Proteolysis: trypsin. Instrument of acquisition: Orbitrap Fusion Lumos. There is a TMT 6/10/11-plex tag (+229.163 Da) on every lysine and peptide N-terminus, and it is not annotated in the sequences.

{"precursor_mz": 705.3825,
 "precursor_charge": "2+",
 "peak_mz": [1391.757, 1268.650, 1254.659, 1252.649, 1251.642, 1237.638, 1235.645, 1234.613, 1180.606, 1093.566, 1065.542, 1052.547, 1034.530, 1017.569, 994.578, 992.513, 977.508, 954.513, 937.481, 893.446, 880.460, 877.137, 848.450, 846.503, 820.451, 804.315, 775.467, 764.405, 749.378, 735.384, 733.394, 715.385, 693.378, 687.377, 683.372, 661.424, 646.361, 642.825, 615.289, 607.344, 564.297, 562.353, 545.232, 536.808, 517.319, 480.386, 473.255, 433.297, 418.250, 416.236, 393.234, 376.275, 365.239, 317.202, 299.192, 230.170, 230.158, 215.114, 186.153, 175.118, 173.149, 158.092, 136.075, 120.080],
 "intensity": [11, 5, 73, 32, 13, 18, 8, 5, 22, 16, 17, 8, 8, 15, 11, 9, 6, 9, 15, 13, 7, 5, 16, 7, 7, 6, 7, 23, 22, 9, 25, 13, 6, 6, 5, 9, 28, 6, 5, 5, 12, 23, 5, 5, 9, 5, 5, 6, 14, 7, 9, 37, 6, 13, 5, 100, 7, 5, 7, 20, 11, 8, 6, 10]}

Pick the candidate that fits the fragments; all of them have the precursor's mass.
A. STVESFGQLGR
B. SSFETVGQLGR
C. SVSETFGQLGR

Answer: A (STVESFGQLGR).

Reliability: 99%
Explained peaks:
120.080  imm(F)
158.092  y1-NH3
175.118  y1
215.114  y2-NH3
230.170  whole tag
317.202  b1
418.250  b2
517.319  b3
646.361  b4
715.385  b5-H2O
733.394  b5
764.405  y7
880.460  b6
893.446  y8
937.481  b7
992.513  y9
1065.542  b8
1093.566  y10
1235.645  b10